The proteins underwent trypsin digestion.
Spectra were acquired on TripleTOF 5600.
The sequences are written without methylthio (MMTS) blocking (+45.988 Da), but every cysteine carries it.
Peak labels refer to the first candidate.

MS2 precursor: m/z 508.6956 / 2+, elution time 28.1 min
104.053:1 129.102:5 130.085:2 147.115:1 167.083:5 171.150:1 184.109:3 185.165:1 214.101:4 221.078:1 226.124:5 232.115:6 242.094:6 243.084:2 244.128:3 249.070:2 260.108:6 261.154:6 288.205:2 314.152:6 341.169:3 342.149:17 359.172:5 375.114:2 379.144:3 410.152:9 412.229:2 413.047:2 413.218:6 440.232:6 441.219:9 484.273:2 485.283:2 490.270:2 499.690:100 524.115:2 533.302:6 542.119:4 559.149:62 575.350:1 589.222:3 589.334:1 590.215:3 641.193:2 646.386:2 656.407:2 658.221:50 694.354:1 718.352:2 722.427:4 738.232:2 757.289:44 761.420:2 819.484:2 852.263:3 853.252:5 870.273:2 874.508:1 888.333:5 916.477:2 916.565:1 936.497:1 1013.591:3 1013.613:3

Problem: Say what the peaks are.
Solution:
- Imm-M, 104.053
- y1-H2O, 129.102
- y1-NH3, 130.085
- y1, 147.115
- internal VC-CO, 221.078
- a2, 232.115
- b2-H2O, 242.094
- b2-NH3, 243.084
- y2-NH3, 244.128
- internal VC, 249.070
- b2, 260.108
- y2, 261.154
- b3-H2O, 341.169
- b3-NH3, 342.149
- b3, 359.172
- y6 2+, 379.144
- y3, 410.152
- internal CCN, 413.047
- b4-H2O, 440.232
- b4-NH3, 441.219
- p-H2O 2+, 499.690
- y4-NH3, 542.119
- y4, 559.149
- b5-H2O, 589.222
- b5-NH3, 590.215
- y5-NH3, 641.193
- y5, 658.221
- b6-H2O, 738.232
- y6, 757.289
- b7-H2O, 852.263
- b7-NH3, 853.252
- b7, 870.273
- y7, 888.333

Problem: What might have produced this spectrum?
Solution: QMVVCCNK - 99%

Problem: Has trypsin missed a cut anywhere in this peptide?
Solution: The peptide contains none.

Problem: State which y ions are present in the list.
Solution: y1, y2, y3, y4, y5, y6 and y7.

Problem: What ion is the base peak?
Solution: The ion at m/z 499.690 is p-H2O 2+, corresponding to the whole peptide after loss of water.

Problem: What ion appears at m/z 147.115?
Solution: At m/z 147.115 the ion is y1, which denotes the last residue (K), charge 1+.